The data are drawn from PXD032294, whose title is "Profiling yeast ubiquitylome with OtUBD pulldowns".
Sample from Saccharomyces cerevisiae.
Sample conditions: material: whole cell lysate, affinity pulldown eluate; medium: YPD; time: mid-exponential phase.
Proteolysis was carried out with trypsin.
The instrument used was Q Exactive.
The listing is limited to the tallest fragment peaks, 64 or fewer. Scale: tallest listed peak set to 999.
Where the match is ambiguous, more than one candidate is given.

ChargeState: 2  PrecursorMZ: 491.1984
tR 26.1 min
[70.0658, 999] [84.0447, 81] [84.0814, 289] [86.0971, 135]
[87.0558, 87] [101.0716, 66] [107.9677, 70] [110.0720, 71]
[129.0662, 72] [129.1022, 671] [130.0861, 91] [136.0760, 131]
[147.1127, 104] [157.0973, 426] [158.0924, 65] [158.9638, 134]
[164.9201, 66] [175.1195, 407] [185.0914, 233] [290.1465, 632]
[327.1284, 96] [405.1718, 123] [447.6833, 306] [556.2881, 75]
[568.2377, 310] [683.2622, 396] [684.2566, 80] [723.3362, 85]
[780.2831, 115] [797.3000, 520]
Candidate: SPNDYDDR, probability 99%
Intensity explained: 70% | Bond coverage: 7 of 7 | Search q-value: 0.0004
Fragment matches: 70.0658 (P immonium), 87.0558 (N immonium), 136.0760 (Y immonium), 157.0973 (a2+), 158.0924 (y1-NH3+), 175.1195 (y1+), 185.0914 (b2+), 290.1465 (y2+), 327.1284 (int(PND)), 405.1718 (y3+), 447.6833 (y7++), 568.2377 (y4+), 683.2622 (y5+), 780.2831 (y6-NH3+), 797.3000 (y6+)